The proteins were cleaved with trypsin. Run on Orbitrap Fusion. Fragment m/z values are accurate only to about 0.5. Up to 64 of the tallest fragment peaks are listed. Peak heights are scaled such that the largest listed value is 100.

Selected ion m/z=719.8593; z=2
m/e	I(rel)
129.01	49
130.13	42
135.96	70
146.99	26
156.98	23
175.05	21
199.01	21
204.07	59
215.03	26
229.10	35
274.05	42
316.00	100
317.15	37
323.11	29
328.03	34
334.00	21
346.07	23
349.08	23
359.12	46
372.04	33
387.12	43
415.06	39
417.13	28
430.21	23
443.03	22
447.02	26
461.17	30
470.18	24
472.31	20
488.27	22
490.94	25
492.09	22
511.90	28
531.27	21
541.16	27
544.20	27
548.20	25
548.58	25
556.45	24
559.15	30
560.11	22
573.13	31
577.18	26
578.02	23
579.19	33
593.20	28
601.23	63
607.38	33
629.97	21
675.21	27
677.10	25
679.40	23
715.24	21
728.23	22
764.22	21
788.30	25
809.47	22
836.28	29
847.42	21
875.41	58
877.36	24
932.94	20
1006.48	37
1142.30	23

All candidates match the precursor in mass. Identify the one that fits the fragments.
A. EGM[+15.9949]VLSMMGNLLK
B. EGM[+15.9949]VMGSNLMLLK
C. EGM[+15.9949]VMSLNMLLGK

EGM[+15.9949]VMSLNMLLGK (C). Per candidate, the matched b and y ions number 7 for A, 4 for B and 10 for C.

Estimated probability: 0.99
Peak assignments:
129.01  y1-18
146.99  y1
204.07  y2
316.00  b3-18
334.00  b3
415.06  b4-18
430.21  y4
544.20  y5-17 or y10-18^2+
675.21  y6
764.22  b7
788.30  y7
875.41  y8
1006.48  y9